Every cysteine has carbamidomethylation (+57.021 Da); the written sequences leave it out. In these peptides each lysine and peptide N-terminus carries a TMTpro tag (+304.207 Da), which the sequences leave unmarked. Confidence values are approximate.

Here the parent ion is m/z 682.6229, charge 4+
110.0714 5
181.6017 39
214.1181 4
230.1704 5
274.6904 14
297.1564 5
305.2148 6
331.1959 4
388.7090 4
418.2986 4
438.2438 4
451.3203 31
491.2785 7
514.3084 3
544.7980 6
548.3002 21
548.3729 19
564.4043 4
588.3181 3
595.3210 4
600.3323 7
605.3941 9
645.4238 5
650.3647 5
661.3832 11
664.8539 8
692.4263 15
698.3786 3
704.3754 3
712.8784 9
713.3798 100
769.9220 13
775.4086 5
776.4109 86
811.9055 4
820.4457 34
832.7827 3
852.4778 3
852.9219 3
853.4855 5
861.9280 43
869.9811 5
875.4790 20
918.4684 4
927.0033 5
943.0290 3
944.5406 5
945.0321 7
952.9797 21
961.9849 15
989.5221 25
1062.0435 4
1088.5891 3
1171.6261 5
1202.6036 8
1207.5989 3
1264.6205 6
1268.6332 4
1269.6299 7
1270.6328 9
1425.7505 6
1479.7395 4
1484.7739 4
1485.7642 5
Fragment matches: 214.1181 internal VN | 274.6904 y2++ | 305.2148 tag ion | 451.3203 y1 | 491.2785 b2 | 548.3002 b3 | 548.3729 y2 | 600.3323 y9++ | 605.3941 y3 | 661.3832 b4 | 664.8539 y10++ | 692.4263 y4 | 704.3754 y11-H2O++ | 713.3798 y11++ | 769.9220 y12++ | 776.4109 b5 | 820.4457 y13++ | 869.9811 y14++ | 875.4790 b6 | 927.0033 y15++ | 989.5221 b7 | 1088.5891 b8 | 1171.6261 b9-H2O | 1425.7505 y11
Likeliest peptide: GEGLDVNVTLPEGDISISGPK and a sodium ion in place of a proton (+21.982 Da), position not fixed by the fragments 0.90
Protein: AHNAK nucleoprotein (Ahnak, E9Q616) | Location: 644-664 | Species: Mus musculus | Neutral mass: 2726.462 Da

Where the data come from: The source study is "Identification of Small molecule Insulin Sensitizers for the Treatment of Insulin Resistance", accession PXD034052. Organism of origin: Mus musculus. The study develops a luminescence-based high-throughput assay for GLUT4 translocation and identifies a small-molecule insulin sensitizer that acts through Unc119 proteins, independently of PPAR. Proteomics samples were TMTpro 16-plex labelled, pooled and fractionated, so each run holds a mix of conditions. Conditions of this sample: multiplex: pooled TMTpro-16plex channels of mixed experimental conditions. The sample was digested using trypsin. Mass spectrometer Orbitrap Eclipse, fragmentation HCD.